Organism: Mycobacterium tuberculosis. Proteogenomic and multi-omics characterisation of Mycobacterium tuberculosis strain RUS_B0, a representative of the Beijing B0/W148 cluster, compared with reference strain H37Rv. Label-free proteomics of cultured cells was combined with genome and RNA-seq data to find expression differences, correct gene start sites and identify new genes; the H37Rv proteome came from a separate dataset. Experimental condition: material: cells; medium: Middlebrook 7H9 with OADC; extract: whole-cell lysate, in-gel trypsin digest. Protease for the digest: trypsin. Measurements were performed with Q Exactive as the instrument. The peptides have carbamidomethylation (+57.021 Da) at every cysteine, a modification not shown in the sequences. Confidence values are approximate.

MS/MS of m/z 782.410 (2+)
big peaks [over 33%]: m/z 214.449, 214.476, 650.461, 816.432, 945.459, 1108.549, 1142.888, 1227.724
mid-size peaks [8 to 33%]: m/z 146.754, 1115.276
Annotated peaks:
- y7, 816.43
- y8, 945.46
- y9, 1108.55
ID: ITQIYEGTNQIQR
ID confidence: 90%
Other possibilities: nothing close
Modifications: none
Chemical formula: C67H110N20O23
Monoisotopic mass: 1562.8053 Da
Intensity explained: 28%
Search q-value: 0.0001
From protein: Probable acyl-CoA dehydrogenase FadE25 (fadE25, P9WQG1)
Protein positions: 368-380
Organism: Mycobacterium tuberculosis
Measured neutral mass: 1562.805 Da